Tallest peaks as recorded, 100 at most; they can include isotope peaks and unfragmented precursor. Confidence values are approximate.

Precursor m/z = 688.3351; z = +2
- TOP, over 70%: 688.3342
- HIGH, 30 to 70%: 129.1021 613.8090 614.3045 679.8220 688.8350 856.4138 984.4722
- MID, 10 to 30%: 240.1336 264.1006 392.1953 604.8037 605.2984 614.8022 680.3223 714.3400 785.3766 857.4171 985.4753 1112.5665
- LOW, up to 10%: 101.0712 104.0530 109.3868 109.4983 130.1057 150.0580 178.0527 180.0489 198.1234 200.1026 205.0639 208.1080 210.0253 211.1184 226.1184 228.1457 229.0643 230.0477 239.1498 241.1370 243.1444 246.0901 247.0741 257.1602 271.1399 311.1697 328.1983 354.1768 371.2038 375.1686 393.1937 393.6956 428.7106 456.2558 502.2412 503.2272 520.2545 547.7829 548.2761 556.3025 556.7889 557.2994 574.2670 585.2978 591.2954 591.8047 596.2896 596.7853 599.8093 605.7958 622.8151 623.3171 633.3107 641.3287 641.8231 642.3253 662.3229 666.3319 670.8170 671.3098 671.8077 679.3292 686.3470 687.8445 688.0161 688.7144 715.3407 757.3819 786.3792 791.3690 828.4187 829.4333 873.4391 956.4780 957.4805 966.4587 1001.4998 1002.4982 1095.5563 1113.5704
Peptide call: ARVEEEAAQKNM (99%)
PTMs: none
Precursor mass error: -0.4 ppm
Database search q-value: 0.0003
Neutral mass: 1374.656 Da
Peptide ends: one end was not made by the enzyme
Order not shown by the fragments: A1-R2, V3-E4
Ion assignments: y1 150.0580; y2 264.1006; y3 392.1953; y4 520.2545; y5 591.2954; y6 662.3229; y7 791.3690; b2 228.1457; b4 456.2558; b5 585.2978; b6 714.3400; b7 785.3766; b7++ 393.1937; b8 856.4138; b8++ 428.7106; b9 984.4722; b10 1112.5665; b10++ 556.7889; b11++ 613.8090; y2-H2O 246.0901; y2-NH3 247.0741; y3-NH3 375.1686; y4-H2O 502.2412; y4-NH3 503.2272; y5-NH3 574.2670; b2-NH3 211.1184; b9-H2O 966.4587; b10-H2O++ 547.7829; b10-NH3++ 548.2761; b11-H2O++ 604.8037; b11-NH3++ 605.2984; a5 557.2994; a6 686.3470; a7 757.3819; a8 828.4187; a9 956.4780; p-H2O++ 679.3292; p-NH3++ 679.8220; p++ 688.3342; internal-AQ 200.1026; internal-KN 243.1444; internal-QK 257.1602; internal-AAQ 271.1399; internal-AQK 328.1983; internal-QKN 371.2038; imm(Q) 101.0712; imm(M) 104.0530; b7++ 13C 393.6956; b11-NH3++ 13C 605.7958; p-NH3++ 13C 680.3223; p++ 13C 688.8350; b6 13C 715.3407; b7 13C 786.3792; b8 13C 857.4171; a9 13C 957.4805; b9 13C 985.4753; b10 13C 1113.5704

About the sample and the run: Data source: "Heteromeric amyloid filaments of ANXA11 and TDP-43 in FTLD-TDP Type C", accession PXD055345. Sample species: Homo sapiens. Experimental condition: material: prefrontal cortex, sarkosyl-insoluble filament extract; clinical group: FTLD-TDP type C; extract: sarkosyl-insoluble, chymotrypsin digest; fraction: 1. The proteins underwent chymotrypsin digestion. Acquisition details: instrument Q Exactive Plus, fragmentation HCD.